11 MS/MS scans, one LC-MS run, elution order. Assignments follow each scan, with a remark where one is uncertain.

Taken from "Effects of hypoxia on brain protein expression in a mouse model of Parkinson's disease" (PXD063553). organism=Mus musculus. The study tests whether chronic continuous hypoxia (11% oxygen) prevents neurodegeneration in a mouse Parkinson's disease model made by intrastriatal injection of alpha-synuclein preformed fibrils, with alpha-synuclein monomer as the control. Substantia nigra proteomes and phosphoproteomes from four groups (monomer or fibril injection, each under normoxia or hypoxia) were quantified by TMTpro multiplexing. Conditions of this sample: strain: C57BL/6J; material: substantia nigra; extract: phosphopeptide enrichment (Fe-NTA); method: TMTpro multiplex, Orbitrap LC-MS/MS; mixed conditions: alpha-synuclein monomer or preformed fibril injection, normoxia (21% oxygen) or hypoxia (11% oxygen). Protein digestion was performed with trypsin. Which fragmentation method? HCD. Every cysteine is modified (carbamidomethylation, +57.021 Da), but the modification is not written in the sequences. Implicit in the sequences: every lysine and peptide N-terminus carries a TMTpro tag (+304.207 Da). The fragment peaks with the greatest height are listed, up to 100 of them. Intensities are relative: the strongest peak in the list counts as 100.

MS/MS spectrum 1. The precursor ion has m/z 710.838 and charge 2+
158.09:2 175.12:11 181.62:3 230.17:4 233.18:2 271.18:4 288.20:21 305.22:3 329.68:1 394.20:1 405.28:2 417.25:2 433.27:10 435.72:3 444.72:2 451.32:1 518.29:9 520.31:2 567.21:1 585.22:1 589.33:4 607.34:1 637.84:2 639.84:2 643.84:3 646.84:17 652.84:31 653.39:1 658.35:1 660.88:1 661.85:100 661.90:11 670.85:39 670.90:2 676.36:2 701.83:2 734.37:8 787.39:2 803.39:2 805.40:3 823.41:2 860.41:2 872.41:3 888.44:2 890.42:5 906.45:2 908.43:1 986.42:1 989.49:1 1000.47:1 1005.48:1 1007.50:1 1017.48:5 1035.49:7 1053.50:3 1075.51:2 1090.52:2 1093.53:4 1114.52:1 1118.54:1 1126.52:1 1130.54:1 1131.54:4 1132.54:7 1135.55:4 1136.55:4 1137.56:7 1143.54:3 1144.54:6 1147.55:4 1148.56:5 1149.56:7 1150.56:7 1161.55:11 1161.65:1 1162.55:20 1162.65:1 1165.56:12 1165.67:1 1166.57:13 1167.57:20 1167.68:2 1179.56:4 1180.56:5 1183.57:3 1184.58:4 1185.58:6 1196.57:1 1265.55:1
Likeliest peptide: QSS[+79.9663]SETELR, fairly confident, 90%; alternatively QSSS[+79.9663]ETELR, doubtful, 5%
The peaks do not settle the modification site.
Share of listed intensity explained: 38% | Species: Mus musculus
Identified fragments for the leading candidate: 158.09 [y(1)-17], 175.12 [y(1)], 271.18 [y(2)-17], 288.20 [y(2)], 305.22 [whole tag], 405.28 [a(1)], 417.25 [y(3)], 433.27 [b(1)], 518.29 [y(4)], 520.31 [b(2)], 589.33 [b(3)-98], 661.85 [parent-98^2], 676.36 [b(4)-98], 701.83 [parent-18^2], 734.37 [y(6)], 803.39 [y(7)-98], 805.40 [b(5)-98], 890.42 [y(8)-98], 906.45 [b(6)-98], 986.42 [b(6)-18], 1035.49 [b(7)-98]

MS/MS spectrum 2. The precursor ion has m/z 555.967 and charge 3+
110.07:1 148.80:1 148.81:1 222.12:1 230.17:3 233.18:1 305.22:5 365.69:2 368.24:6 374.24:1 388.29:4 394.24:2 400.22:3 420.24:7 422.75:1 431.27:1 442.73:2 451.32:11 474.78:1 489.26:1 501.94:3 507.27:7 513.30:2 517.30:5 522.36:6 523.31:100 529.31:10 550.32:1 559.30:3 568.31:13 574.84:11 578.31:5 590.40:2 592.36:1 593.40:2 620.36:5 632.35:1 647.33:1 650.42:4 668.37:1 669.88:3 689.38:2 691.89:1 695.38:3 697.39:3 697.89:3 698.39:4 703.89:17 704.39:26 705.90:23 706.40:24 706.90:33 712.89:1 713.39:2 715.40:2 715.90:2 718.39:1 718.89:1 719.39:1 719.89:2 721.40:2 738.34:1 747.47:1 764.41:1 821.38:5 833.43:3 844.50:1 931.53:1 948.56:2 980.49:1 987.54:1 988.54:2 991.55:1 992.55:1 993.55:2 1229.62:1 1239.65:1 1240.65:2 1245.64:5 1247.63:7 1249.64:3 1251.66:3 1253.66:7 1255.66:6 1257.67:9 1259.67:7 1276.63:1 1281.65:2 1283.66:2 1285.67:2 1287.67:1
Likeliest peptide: DSLSGS[+79.9663]QRK, confident, 98%
Share of listed intensity explained: 35% | Species: Mus musculus
Identified fragments: 305.22 [whole tag], 368.24 [y(3)^2], 420.24 [b(1)], 431.27 [y(5)-98^2], 451.32 [y(1)], 474.78 [y(6)-98^2], 489.26 [b(2)-18], 507.27 [b(2)], 523.31 [parent-98^3], 559.30 [b(8)-98^2], 574.84 [y(8)-98^2], 590.40 [y(2)-17], 592.36 [a(3)], 620.36 [b(3)], 689.38 [b(4)-18], 764.41 [b(5)], 833.43 [b(6)-98], 948.56 [y(6)-98], 1229.62 [y(8)-17]

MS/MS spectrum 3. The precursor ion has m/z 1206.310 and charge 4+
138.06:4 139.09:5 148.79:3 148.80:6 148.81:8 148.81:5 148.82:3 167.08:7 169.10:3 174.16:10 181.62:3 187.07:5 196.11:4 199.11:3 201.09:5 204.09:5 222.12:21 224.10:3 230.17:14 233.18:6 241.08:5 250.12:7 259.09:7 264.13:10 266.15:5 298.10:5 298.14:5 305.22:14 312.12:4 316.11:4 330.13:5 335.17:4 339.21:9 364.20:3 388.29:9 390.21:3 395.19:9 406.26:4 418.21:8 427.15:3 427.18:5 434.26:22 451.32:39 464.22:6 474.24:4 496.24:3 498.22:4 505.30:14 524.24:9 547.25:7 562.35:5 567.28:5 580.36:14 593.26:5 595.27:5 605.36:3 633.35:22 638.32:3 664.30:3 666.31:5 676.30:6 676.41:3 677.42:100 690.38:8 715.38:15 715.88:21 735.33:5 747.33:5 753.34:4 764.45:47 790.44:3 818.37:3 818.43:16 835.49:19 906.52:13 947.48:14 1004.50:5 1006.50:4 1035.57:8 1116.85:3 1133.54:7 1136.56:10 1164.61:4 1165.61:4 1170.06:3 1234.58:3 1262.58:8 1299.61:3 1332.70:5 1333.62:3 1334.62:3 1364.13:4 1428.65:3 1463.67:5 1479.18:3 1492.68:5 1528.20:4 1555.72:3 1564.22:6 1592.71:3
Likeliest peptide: EAQGQEGEEAEEGEEKEEEEGAAATS[+79.9663]PPAEEAASPEK, fairly confident, 90%; alternatively EAQGQEGEEAEEGEEKEEEEGAAAT[+79.9663]SPPAEEAASPEK, doubtful, 10%
The peaks do not settle the modification site.
Share of listed intensity explained: 67% | Species: Mus musculus
Identified fragments for the leading candidate: 169.10 [internal PA], 187.07 [internal EG], 201.09 [internal EA], 241.08 [internal EE-18], 259.09 [internal EE], 266.15 [internal PPA], 298.10 [internal EGE-18], 298.14 [internal PAE], 305.22 [whole tag], 312.12 [internal EEA-18], 316.11 [internal EGE], 330.13 [internal EEA], 339.21 [y(3)^2], 395.19 [internal PPAE], 406.26 [a(1)], 427.18 [internal PAEE], 434.26 [b(1)], 451.32 [y(1)], 498.22 [internal PAEEA], 505.30 [b(2)], 524.24 [internal PPAEE], 562.35 [y(2)-18], 580.36 [y(2)], 595.27 [internal PPAEEA], 605.36 [a(3)], 633.35 [b(3)], 677.42 [y(3)], 690.38 [b(4)], 715.38 [y(11)^2], 715.88 [y(11)^2 isotope], 764.45 [y(4)], 790.44 [a(5)], 818.43 [b(5)], 835.49 [y(5)], 906.52 [y(6)], 947.48 [b(6)], 1004.50 [b(7)], 1035.57 [y(7)], 1133.54 [b(8)], 1164.61 [y(8)], 1165.61 [y(8) isotope], 1170.06 [b(16)^2], 1234.58 [b(17)^2], 1262.58 [b(9)], 1332.70 [y(10)], 1333.62 [b(10)], 1334.62 [b(10) isotope], 1463.67 [y(36)^3]

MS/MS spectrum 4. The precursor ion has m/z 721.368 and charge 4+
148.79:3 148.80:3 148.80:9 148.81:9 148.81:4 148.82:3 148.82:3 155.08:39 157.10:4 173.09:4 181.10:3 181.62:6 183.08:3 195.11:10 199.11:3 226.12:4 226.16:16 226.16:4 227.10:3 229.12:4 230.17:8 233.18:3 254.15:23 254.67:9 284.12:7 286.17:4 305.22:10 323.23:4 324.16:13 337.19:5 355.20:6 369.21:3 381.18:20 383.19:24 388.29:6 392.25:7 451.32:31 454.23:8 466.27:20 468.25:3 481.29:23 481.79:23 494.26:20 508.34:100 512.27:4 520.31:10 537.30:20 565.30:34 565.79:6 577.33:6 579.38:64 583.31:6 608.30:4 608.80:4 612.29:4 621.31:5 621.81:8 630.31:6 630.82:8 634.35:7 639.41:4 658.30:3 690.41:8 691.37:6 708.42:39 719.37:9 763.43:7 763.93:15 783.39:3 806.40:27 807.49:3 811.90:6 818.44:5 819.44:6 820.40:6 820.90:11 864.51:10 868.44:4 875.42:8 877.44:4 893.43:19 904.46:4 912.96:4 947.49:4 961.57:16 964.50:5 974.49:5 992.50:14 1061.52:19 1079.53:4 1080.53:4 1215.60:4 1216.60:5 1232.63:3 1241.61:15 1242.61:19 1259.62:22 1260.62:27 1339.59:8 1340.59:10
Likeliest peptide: SQGGGDSVS[+79.9663]PTPPEGLAPGVEAGK, tentative, 55%; alternatively SQGGGDSVSPT[+79.9663]PPEGLAPGVEAGK, tentative, 40%
The peaks do not settle the modification site.
Species: Mus musculus
Identified fragments for the leading candidate: 155.08 [internal PG], 157.10 [internal GV], 181.10 [internal PT-18], 195.11 [internal PP], 199.11 [internal PT], 226.12 [internal APG], 226.16 [y(1)^2], 227.10 [internal PE], 229.12 [internal VE], 254.15 [internal PGV], 254.67 [y(2)^2], 284.12 [internal PEG], 305.22 [whole tag], 324.16 [internal PPE], 381.18 [internal PPEG], 383.19 [internal PGVE], 392.25 [b(1)], 451.32 [y(1)], 454.23 [internal PGVEA], 468.25 [internal PEGLA], 481.29 [y(7)^2], 481.79 [y(7)^2 isotope], 494.26 [internal PPEGL], 508.34 [y(2)], 520.31 [b(2)], 565.30 [internal PPEGLA], 577.33 [b(3)], 579.38 [y(3)], 634.35 [b(4)], 690.41 [y(4)-18], 691.37 [b(5)], 708.42 [y(4)], 763.43 [y(13)^2], 806.40 [b(6)], 807.49 [y(5)], 864.51 [y(6)], 875.42 [b(7)-18], 893.43 [b(7)], 961.57 [y(7)], 964.50 [a(8)], 974.49 [b(8)-18], 992.50 [b(8)], 1061.52 [b(9)-98], 1259.62 [b(11)-98], 1260.62 [b(11)-98 isotope], 1339.59 [b(11)-18], 1340.59 [b(11)-18 isotope]

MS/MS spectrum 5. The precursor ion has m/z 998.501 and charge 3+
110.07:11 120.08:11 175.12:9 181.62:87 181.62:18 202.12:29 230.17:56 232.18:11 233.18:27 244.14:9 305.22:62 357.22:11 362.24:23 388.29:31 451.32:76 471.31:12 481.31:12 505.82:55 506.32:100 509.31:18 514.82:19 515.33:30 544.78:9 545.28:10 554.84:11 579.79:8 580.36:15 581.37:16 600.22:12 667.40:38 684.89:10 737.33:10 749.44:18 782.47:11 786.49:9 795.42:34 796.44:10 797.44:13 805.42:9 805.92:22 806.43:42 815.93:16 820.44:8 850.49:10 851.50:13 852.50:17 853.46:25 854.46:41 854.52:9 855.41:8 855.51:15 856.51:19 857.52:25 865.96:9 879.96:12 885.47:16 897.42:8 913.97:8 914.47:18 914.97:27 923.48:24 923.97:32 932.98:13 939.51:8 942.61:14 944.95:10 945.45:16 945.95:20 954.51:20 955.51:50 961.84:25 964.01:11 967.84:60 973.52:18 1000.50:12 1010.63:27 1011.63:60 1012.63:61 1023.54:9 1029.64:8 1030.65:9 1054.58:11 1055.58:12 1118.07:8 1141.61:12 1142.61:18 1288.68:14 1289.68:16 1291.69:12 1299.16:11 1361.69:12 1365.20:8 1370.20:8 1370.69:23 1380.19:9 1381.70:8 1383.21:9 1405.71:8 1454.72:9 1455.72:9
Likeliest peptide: GFKS[+79.9663]PPCEDFSVTGESEK, fairly confident, 95%
Share of listed intensity explained: 20% | Species: Mus musculus
Identified fragments: 120.08 [F immonium], 305.22 [whole tag], 362.24 [b(1)], 451.32 [y(1)], 471.31 [b(3)^2], 481.31 [a(2)], 505.82 [b(4)-98^2], 509.31 [b(2)], 580.36 [y(2)], 667.40 [y(3)], 796.44 [y(4)], 853.46 [y(5)], 954.51 [y(6)], 1010.63 [b(4)-98]

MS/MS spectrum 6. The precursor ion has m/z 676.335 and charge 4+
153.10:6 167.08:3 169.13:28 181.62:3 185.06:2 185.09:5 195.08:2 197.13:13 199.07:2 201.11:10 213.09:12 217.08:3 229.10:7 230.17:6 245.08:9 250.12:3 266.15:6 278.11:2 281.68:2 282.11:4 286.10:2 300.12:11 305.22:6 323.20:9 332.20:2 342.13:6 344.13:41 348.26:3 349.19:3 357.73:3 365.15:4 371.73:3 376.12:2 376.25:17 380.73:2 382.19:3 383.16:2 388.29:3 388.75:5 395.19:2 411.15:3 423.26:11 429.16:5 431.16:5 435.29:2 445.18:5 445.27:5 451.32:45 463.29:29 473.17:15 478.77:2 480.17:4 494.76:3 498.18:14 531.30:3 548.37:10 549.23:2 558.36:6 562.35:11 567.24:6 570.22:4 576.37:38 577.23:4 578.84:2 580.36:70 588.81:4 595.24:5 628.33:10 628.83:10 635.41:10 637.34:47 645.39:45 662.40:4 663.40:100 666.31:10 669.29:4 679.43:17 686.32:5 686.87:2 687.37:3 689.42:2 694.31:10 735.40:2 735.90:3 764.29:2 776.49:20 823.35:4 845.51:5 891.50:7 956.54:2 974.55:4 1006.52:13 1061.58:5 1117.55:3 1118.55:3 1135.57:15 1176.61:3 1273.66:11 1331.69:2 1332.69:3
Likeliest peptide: ASLSPMDEPVPDSES[+79.9663]PVEK, confident, 98%
Share of listed intensity explained: 82% | Species: Mus musculus
Identified fragments: 167.08 [internal SP-18], 169.13 [internal PV-28], 185.09 [internal SP], 197.13 [internal PV], 199.07 [internal SE-18], 201.11 [internal PM-28], 213.09 [internal PD], 217.08 [internal SE], 229.10 [internal PM], 245.08 [internal DE], 281.68 [y(2)-18^2], 282.11 [internal PDS-18], 300.12 [internal PDS], 305.22 [whole tag], 342.13 [internal DEP], 344.13 [internal PMD], 348.26 [a(1)], 376.12 [internal MDE], 376.25 [b(1)], 388.75 [y(4)^2], 423.26 [y(5)-98^2], 429.16 [internal PDSE], 431.16 [internal SPMD], 435.29 [a(2)], 445.27 [b(2)-18], 451.32 [y(1)], 463.29 [b(2)], 473.17 [internal PMDE], 531.30 [y(7)-98^2], 548.37 [a(3)], 558.36 [b(3)-18], 562.35 [y(2)-18], 570.22 [internal PMDEP], 576.37 [b(3)], 580.36 [y(2)], 588.81 [y(8)-98^2], 635.41 [a(4)], 637.34 [y(9)-98^2], 645.39 [b(4)-18], 663.40 [b(4)], 669.29 [internal PMDEPV], 679.43 [y(3)], 686.32 [y(9)^2], 686.87 [y(10)-98^2], 687.37 [y(10)-98^2 isotope], 735.40 [y(11)-98^2], 735.90 [y(11)-98^2 isotope], 776.49 [y(4)], 845.51 [y(5)-98], 891.50 [b(6)], 974.55 [y(6)-98], 1006.52 [b(7)], 1061.58 [y(7)-98], 1117.55 [b(8)-18], 1118.55 [b(8)-18 isotope], 1135.57 [b(8)], 1176.61 [y(8)-98], 1273.66 [y(9)-98], 1331.69 [b(10)], 1332.69 [b(10) isotope]

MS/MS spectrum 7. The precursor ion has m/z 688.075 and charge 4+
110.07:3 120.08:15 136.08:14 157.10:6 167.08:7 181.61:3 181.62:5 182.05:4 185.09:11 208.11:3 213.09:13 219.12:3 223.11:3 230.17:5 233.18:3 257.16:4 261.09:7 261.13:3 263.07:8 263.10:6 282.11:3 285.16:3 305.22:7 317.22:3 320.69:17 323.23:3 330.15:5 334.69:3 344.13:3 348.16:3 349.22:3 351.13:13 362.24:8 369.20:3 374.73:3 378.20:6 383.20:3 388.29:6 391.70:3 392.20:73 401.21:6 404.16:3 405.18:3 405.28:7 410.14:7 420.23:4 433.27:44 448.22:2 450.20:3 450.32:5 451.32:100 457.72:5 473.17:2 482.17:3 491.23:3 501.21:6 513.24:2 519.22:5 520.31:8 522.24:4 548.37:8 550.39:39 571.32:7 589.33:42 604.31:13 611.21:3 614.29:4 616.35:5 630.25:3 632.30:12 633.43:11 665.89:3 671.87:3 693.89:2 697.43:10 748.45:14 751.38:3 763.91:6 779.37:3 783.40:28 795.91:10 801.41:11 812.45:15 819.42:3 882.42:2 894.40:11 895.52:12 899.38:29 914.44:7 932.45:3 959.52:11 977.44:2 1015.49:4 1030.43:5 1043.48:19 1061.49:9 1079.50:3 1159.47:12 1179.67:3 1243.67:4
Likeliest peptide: GASS[+79.9663]PDMEPSYGGGLFDM[+15.9949]VK, confident, 99%
Share of listed intensity explained: 60% | Species: Mus musculus
Identified fragments: 120.08 [F immonium], 136.08 [Y immonium], 157.10 [internal PS-28], 167.08 [internal PS-18], 185.09 [internal PS], 213.09 [internal PD], 261.09 [internal ME], 263.07 [internal DM[+15.9949]], 263.10 [internal FD], 285.16 [internal GGGL], 305.22 [whole tag], 317.22 [y(3)-64^2], 330.15 [internal PSY-18], 344.13 [internal PDM], 348.16 [internal PSY], 349.22 [y(3)^2], 362.24 [b(1)], 405.18 [internal PSYG], 405.28 [a(2)], 410.14 [internal FDM[+15.9949]], 433.27 [b(2)], 451.32 [y(1)], 473.17 [internal PDME], 519.22 [internal PSYGGG], 520.31 [b(3)], 550.39 [y(2)], 589.33 [b(4)-98], 633.43 [y(3)-64], 697.43 [y(3)], 748.45 [y(4)-64], 763.91 [y(12)-64^2], 795.91 [y(12)^2], 801.41 [b(6)-98], 812.45 [y(4)], 895.52 [y(5)-64], 899.38 [b(6)], 932.45 [b(7)-98], 959.52 [y(5)], 1030.43 [b(7)], 1061.49 [b(8)-98], 1159.47 [b(8)], 1179.67 [y(9)-64], 1243.67 [y(9)]

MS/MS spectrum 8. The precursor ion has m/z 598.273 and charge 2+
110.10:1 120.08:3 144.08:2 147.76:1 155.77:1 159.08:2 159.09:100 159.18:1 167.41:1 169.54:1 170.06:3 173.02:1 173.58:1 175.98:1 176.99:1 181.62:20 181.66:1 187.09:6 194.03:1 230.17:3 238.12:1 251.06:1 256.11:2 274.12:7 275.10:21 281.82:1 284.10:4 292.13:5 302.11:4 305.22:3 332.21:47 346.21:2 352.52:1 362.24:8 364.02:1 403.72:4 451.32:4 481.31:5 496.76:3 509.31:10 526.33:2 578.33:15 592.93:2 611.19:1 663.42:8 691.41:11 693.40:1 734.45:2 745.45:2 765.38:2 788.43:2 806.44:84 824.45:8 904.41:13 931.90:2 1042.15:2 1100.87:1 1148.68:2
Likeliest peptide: GFS[+79.9663]LDWS, confident, 99%
Share of listed intensity explained: 60% | Species: Mus musculus
Identified fragments: 120.08 [F immonium], 159.09 [W immonium], 274.12 [y(2)-18], 292.13 [y(2)], 302.11 [internal DW], 305.22 [whole tag], 362.24 [b(1)], 481.31 [a(2)], 509.31 [b(2)], 578.33 [b(3)-98], 691.41 [b(4)-98], 806.44 [b(5)-98], 904.41 [b(5)]

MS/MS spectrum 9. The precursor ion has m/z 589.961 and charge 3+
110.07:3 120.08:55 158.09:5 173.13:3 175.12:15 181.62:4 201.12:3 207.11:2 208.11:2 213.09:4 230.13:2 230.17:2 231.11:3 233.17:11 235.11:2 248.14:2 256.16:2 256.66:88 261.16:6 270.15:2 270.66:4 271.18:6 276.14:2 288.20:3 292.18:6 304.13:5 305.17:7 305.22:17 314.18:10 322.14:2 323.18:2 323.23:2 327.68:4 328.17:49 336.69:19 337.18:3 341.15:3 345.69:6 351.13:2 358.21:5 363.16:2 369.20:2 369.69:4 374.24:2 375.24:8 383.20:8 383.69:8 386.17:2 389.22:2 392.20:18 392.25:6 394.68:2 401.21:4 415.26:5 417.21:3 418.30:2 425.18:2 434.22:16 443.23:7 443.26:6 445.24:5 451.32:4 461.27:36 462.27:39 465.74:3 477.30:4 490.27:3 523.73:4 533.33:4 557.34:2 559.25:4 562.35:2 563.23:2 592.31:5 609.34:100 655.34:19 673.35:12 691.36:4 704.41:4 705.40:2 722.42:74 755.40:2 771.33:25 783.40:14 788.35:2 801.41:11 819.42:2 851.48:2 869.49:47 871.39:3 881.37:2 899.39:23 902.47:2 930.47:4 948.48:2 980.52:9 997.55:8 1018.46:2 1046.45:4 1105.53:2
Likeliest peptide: SS[+79.9663]PDQFLFSSLR, confident, 99%
Share of listed intensity explained: 60% | Species: Mus musculus
Identified fragments: 120.08 [F immonium], 158.09 [y(1)-17], 173.13 [internal SL-28], 175.12 [y(1)], 201.12 [internal SL], 207.11 [internal FS-28], 213.09 [internal PD], 233.17 [internal FL-28], 235.11 [internal FS], 248.14 [internal QF-28], 261.16 [internal FL], 271.18 [y(2)-17], 276.14 [internal QF], 288.20 [y(2)], 304.13 [internal FSS-18], 305.17 [y(5)^2], 305.22 [whole tag], 322.14 [internal FSS], 341.15 [internal PDQ], 358.21 [y(3)-17], 375.24 [y(3)], 389.22 [internal QFL], 392.25 [b(1)], 445.24 [y(4)-17], 461.27 [b(2)-98], 462.27 [y(4)], 490.27 [y(8)-18^2], 559.25 [b(2)], 592.31 [y(5)-17], 609.34 [y(5)], 673.35 [b(4)-98], 704.41 [y(6)-18], 705.40 [y(6)-17], 722.42 [y(6)], 771.33 [b(4)], 801.41 [b(5)-98], 851.48 [y(7)-18], 869.49 [y(7)], 871.39 [a(5)], 881.37 [b(5)-18], 899.39 [b(5)], 948.48 [b(6)-98], 980.52 [y(8)-17], 997.55 [y(8)], 1018.46 [a(6)], 1046.45 [b(6)]

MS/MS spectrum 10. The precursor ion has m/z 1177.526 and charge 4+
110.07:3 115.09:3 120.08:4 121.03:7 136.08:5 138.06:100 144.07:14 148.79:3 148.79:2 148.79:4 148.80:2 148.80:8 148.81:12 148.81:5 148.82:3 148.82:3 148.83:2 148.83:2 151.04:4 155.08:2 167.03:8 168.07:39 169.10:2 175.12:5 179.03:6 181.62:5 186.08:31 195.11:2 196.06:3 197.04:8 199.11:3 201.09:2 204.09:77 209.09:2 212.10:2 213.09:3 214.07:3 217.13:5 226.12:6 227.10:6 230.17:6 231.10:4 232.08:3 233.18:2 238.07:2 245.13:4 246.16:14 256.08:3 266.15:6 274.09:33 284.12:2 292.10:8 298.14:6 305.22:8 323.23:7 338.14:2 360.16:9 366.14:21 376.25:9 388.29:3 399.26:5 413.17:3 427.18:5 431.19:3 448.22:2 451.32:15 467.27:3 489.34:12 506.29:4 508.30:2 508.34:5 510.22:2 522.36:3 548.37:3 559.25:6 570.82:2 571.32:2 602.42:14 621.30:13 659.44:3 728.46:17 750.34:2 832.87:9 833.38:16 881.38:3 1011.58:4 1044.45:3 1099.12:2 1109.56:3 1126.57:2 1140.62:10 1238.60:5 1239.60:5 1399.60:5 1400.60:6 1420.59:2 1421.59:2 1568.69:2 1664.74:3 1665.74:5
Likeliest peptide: ALLGS[+79.9663]PGEEPEAETEYSDPFDAQPQPPAPNSGYMEPYDAR, fairly confident, 90%
Share of listed intensity explained: 23% | Species: Mus musculus
Identified fragments: 120.08 [F immonium], 136.08 [Y immonium], 175.12 [y(1)], 246.16 [y(2)], 305.22 [whole tag], 376.25 [b(1)], 489.34 [b(2)], 602.42 [b(3)], 621.30 [y(5)], 659.44 [b(4)], 728.46 [b(5)-98], 750.34 [y(6)], 832.87 [y(15)^2], 833.38 [y(15)^2 isotope], 881.38 [y(7)], 1011.58 [b(8)-98], 1044.45 [y(8)], 1109.56 [b(8)], 1140.62 [b(9)-98], 1238.60 [b(9)], 1239.60 [b(9) isotope], 1399.60 [y(12)], 1400.60 [y(12) isotope], 1664.74 [y(15)], 1665.74 [y(15) isotope]

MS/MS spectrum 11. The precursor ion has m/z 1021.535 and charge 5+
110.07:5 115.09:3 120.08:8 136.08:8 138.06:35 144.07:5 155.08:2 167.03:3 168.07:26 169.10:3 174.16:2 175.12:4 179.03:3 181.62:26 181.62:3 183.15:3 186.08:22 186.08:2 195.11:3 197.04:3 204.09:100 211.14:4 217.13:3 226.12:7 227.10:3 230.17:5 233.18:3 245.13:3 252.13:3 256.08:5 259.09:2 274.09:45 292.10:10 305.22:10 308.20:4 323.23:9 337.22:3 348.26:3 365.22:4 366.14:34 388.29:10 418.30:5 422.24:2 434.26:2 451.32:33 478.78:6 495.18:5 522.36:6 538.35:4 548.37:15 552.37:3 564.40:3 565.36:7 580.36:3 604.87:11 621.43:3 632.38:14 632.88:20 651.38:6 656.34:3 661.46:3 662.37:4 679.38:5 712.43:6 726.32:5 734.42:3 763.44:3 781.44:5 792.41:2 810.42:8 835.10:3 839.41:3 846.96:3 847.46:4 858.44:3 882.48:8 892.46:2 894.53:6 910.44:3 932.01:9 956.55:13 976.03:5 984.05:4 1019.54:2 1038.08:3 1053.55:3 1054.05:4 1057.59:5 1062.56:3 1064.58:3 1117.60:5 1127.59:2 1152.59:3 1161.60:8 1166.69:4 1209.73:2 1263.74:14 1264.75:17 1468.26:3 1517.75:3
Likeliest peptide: SQQQKPEEEAVSSSQS[+79.9663]PTATEIPGPLGSGLMPPLPFFNK, tentative, 40%; alternatively SQQQKPEEEAVSSSQSPTATEIPGPLGS[+79.9663]GLMPPLPFFNK, doubtful, 10%; alternatively SQQQKPEEEAVSS[+79.9663]SQSPTATEIPGPLGSGLMPPLPFFNK, doubtful, 10%; alternatively SQQQKPEEEAVSSS[+79.9663]QSPTATEIPGPLGSGLMPPLPFFNK, doubtful, 10%
The peaks do not settle the modification site.
Identified fragments for the leading candidate: 120.08 [F immonium], 305.22 [whole tag], 451.32 [y(1)], 478.78 [y(5)^2], 565.36 [y(2)], 604.87 [b(5)^2], 632.38 [y(8)^2], 632.88 [y(8)^2 isotope], 712.43 [y(3)], 846.96 [b(9)^2], 847.46 [b(9)^2 isotope], 882.48 [b(10)^2], 932.01 [b(11)^2], 956.55 [y(5)], 1053.55 [b(14)-18^2], 1054.05 [b(14)-17^2], 1062.56 [b(14)^2], 1166.69 [y(7)], 1263.74 [y(8)], 1264.75 [y(8) isotope]